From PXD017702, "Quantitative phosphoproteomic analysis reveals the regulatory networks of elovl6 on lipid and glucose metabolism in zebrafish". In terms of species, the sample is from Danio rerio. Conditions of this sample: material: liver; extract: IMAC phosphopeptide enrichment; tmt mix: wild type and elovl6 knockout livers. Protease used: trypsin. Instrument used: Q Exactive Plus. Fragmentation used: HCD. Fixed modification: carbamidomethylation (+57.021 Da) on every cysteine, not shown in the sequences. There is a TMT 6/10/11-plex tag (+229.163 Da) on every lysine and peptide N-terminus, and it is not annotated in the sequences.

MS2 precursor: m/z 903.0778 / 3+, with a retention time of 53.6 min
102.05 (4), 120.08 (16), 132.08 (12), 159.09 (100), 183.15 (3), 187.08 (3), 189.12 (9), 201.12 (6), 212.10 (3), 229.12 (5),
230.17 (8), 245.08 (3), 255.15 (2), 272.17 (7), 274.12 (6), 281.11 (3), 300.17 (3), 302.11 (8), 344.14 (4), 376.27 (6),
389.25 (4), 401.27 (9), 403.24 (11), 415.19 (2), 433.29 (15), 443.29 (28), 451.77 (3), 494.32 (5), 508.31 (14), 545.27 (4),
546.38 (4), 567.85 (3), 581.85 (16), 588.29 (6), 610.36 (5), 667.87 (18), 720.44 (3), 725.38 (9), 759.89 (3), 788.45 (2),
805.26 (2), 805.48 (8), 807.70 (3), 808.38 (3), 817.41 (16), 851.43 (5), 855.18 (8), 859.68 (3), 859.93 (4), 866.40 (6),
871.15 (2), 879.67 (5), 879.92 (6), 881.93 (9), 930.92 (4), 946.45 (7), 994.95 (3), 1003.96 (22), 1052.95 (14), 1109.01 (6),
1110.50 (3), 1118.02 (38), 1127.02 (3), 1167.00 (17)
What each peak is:
ion	m/z
y2+ +LG	189.12
b2+ +GR	443.29
b6+	805.48
b6++	403.24
b7++ +P	451.77
b8++ +L	508.31
b9++ +F	581.85
b10++ +G	610.36
b11++ +D	667.87
b12++ +D	725.38
b14++ +S(ph)D	866.40
b15++ +E	930.92
b17++ +ED	1052.95
b19++ +LD	1167.00
b6-NH3+	788.45
b13-H3PO4++	759.89
b14-H3PO4++	817.41
b15-H3PO4++	881.93
b16-H3PO4++	946.45
b17-H3PO4++	1003.96
b19-H3PO4++	1118.02
internal DL-CO	201.12
internal DL	229.12
internal DE	245.08
internal WL-CO	272.17
internal DW-CO	274.12
internal WL	300.17
internal DW	302.11
internal DLD	344.14
internal LDW	415.19
Imm-E	102.05
Imm-F	120.08
Imm-W	159.09
cleaved tag	230.17
Hits:
#1 GRPPPAPLFGDDS(ph)DEEDLDWLG, 99%
Molecular formula: C114[13C]4H173N27[15N]O43P
Calculated monoisotopic mass: 2706.2053 Da
Mass error: +2.3 ppm
Intensity explained: 76%
Protein: peptidylprolyl isomerase (fkbp15b, A0A0R4IUL0)
Residues the ladder does not order: G1-R2, P3-A6, S13-D14, E16-D17, L18-D19, L21-G22